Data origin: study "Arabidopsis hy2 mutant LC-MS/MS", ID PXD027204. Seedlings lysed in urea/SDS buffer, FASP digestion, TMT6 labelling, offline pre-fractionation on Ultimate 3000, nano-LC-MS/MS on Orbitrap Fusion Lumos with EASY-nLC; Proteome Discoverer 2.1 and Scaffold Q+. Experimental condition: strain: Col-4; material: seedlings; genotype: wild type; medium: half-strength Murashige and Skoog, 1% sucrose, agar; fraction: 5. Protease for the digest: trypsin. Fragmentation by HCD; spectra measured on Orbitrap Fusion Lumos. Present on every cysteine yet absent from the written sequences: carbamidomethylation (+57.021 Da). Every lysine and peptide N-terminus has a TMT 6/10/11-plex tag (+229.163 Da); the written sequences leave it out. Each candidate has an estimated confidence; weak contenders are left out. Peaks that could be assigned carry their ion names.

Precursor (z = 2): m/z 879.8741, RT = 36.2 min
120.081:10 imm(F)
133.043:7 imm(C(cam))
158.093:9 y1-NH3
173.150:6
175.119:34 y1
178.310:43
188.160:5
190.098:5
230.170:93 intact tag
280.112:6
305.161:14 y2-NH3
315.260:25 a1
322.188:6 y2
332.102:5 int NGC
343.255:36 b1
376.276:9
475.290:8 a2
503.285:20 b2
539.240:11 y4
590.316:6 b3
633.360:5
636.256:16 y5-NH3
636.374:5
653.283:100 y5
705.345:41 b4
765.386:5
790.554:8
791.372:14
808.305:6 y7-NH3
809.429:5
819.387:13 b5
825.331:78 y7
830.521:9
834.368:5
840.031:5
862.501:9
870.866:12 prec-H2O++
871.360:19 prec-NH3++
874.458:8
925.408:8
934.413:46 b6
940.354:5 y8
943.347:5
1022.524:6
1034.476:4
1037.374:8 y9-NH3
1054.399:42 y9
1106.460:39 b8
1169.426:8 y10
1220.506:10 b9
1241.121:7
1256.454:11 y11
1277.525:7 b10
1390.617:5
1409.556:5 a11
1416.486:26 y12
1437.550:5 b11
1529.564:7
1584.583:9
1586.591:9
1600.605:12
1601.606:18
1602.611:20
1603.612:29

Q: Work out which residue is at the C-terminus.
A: Arginine, i.e. R.

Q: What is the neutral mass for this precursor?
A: It comes to 1757.734 Da, via (m/z − 1.00728) × 2.

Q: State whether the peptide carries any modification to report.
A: No, none to report.

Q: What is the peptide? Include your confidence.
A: LCSDNDGDNGCFR (confidence 99%)

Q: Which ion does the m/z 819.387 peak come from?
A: The identity of the m/z 819.387 peak is b5: the first 5 residues (LCSDN), charge 1+.

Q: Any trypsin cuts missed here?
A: Missed cleavages: none.